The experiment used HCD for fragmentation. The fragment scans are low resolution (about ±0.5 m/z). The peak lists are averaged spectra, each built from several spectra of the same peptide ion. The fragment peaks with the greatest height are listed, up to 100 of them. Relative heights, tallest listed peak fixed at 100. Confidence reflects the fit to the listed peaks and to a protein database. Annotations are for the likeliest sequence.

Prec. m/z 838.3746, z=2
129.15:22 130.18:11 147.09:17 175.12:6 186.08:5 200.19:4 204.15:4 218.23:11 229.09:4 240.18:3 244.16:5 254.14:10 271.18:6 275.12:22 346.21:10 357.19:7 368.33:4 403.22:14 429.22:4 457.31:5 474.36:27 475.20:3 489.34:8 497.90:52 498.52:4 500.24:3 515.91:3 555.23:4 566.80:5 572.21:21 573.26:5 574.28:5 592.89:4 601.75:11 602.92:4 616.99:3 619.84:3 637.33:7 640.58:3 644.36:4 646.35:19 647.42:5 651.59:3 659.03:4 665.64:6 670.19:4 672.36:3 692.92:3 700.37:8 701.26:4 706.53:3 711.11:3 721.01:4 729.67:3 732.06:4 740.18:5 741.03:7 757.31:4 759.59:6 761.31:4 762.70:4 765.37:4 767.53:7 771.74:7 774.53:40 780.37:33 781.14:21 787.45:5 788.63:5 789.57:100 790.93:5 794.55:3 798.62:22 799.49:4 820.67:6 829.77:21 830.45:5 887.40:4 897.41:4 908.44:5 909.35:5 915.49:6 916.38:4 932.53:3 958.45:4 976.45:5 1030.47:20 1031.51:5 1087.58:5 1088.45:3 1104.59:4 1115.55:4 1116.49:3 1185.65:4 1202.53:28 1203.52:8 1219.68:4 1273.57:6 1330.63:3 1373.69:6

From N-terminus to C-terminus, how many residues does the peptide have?
Residues: 16.

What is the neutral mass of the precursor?
Take the m/z, subtract 1.00728, multiply what remains by 2, and you get 1674.735 Da.

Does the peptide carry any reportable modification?
No, there is none to report.

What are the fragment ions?
y1-H2O 129.15, y1 147.09, y2-H2O 200.19, y2 218.23, b2-NH3 254.14, b2 271.18, y3 275.12, y4 346.21, y5 403.22, a3 429.22, y6 474.36, y6 13C 475.20, b4-NH3 555.23, b4 572.21, b4 13C 573.26, y8 646.35, y8 13C 647.42, a5 672.36, b5 700.37, b5 13C 701.26, y9 761.31, b6 787.45, a7 887.40, b7-H2O 897.41, b7 915.49, b7 13C 916.38, y11-H2O 958.45, y11 976.45, b8 1030.47, b8 13C 1031.51, y12 1104.59, b10 1202.53, b10 13C 1203.52, b11 1273.57, b12 1330.63

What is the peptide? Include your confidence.
NRWDQSQDGDAGAGAK - 99%

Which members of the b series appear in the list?
b2, b4, b5, b6, b7, b8, b10, b11 and b12.